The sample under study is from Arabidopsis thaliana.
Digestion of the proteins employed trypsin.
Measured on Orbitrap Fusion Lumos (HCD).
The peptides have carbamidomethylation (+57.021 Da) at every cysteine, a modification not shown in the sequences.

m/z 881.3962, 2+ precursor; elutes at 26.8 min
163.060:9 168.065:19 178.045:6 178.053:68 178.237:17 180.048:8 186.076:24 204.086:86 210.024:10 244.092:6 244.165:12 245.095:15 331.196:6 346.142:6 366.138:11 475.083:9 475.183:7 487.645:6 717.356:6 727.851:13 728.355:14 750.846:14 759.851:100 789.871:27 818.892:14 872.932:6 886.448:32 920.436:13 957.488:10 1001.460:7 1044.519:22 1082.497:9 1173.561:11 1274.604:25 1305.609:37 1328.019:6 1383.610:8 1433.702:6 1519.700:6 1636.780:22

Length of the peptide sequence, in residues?
16 residues long.

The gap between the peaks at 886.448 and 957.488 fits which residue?
Gap 71.040: alanine (A), residue mass 71.037.

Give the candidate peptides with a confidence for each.
DQPM(+15.99)TESAPESELSPK
Certainty: near certain, 99%

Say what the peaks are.
244.092 is b2, 244.165 is y2, 331.196 is y3, 346.142 is internal-PM(+15.99)T, 475.183 is internal-PM(+15.99)TE, 727.851 is y14-64^2+, 728.355 is y14-64^2+ iso1, 750.846 is y14-18^2+, 759.851 is y14^2+, 886.448 is y8, 957.488 is y9, 1044.519 is y10, 1173.561 is y11, 1274.604 is y12